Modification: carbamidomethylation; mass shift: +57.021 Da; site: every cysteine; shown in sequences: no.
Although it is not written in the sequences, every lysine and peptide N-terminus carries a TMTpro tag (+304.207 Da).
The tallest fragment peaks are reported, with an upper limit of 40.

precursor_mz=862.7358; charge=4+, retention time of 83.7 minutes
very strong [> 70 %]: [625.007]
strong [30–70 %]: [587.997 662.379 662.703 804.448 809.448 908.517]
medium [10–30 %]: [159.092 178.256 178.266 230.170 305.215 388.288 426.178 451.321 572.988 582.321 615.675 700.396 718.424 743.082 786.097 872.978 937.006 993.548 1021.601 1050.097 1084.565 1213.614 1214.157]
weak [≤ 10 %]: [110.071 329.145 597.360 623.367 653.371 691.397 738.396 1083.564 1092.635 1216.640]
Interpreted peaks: y_1 = 451.321 | y_3 = 662.379 | y_4 = 809.448 | y_5 = 908.517 | y_6 = 1021.601 | y_7 = 1092.635 | b_5²⁺ = 597.360 | b_7²⁺ = 718.424 | b_9²⁺ = 804.448 | b_10²⁺ = 872.978 | b_10³⁺ = 582.321 | b_11²⁺ = 937.006 | b_11³⁺ = 625.007 | b_12²⁺ = 993.548 | b_12³⁺ = 662.703 | b_13²⁺ = 1050.097 | b_13³⁺ = 700.396 | b_14³⁺ = 743.082 | b_15³⁺ = 786.097 | b_16²⁺ = 1214.157 | QEA internal = 329.145 | immonium H = 110.071 | cleaved tag = 305.215
Proposed sequence: NNIDKLEGDHQLIQEALVFD(-h2o)NK
How sure: 90%
Modifications: dehydration on D20 | Formula: C135[13C]21H250N34[15N]6O46 | Cleavages seen: 14 of 21 | Protein: Alpha-actinin-2 (Actn2, Q9JI91) | Location: 690-711 | Protein's organism: Mus musculus | Neutral mass: 3446.914 Da | Order not shown by the fragments: N1-K5, L6-E7, G8-D9, D20-N21

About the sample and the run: Taxon: Mus musculus. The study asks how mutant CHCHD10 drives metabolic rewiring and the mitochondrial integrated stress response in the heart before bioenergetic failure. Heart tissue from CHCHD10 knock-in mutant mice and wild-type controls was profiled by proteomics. Experimental condition: material: heart. Proteins were cut into peptides with trypsin. Data were collected with HCD fragmentation on Orbitrap Fusion Lumos.